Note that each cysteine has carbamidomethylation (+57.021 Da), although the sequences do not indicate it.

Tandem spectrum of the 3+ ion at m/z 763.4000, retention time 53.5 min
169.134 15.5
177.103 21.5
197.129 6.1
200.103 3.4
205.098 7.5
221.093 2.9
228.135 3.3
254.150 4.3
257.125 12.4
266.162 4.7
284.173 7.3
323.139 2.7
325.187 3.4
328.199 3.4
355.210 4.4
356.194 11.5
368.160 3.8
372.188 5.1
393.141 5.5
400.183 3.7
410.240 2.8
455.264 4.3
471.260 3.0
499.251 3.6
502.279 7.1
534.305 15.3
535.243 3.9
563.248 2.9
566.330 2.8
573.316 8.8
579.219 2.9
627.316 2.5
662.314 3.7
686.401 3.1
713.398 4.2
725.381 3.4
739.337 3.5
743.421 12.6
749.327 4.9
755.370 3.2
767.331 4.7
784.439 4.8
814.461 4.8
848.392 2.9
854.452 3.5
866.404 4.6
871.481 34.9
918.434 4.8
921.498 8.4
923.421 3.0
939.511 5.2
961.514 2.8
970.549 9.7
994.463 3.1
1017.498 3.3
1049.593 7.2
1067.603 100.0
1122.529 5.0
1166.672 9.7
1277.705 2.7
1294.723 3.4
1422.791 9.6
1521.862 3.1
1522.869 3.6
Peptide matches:
1) GFYGGN[Deamidated]GIVGAQVPVGAGLAFAHK (confidence 0.95)
PTMs: deamidation on N6
Chemical formula: C106H158N28O29
Intensity explained: 80%
Backbone bonds with an ion: 17 of 23
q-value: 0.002
Protein: Pyruvate dehydrogenase E1 component subunit alpha (FUG_LOCUS407464, A0A2H3HTB8)
Measured neutral mass: 2287.178 Da
Order not shown by the fragments: G1-F2, G4-I8, H23-K24
Annotation:
| m/z | ion |
|---|---|
| 169.13 | int. VP-CO |
| 177.10 | a2 |
| 197.13 | int. VP |
| 200.10 | int. AQ |
| 205.10 | b2 |
| 221.09 | int. YG |
| 228.14 | int. QV |
| 254.15 | int. PVG |
| 257.13 | int. GAQ |
| 266.16 | y2-H2O |
| 284.17 | y2 |
| 325.19 | int. QVP |
| 355.21 | y3 |
| 356.19 | int. VGAQ |
| 368.16 | b3 |
| 393.14 | int. YGGN[Deamidated] |
| 502.28 | y4 |
| 534.31 | y11²⁺ |
| 573.32 | y5 |
| 579.22 | b6-H2O |
| 686.40 | y6 |
| 743.42 | y7 |
| 749.33 | b8-H2O |
| 767.33 | b8 |
| 814.46 | y8 |
| 848.39 | b9-H2O |
| 854.45 | y9-NH3 |
| 866.40 | b9 |
| 871.48 | y9 |
| 923.42 | b10 |
| 970.55 | y10 |
| 994.46 | b11 |
| 1067.60 | y11 |
| 1122.53 | b12 |
| 1166.67 | y12 |
| 1277.71 | y13-NH3 |
| 1294.72 | y13 |
| 1422.79 | y15 |
| 1521.86 | y16 |
| 1522.87 | y16 iso1 |

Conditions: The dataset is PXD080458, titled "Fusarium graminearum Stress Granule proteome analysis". The specimen is from Fusarium graminearum. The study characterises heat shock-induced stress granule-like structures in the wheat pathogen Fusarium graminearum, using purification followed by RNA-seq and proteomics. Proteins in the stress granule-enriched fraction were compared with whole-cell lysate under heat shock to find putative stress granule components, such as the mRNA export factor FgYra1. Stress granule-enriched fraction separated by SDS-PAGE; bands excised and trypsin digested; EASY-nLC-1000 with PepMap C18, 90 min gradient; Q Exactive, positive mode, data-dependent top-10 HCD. Conditions of this sample: extract: stress granule-enriched fraction. The enzyme used for digestion was trypsin. The spectra were recorded on Q Exactive.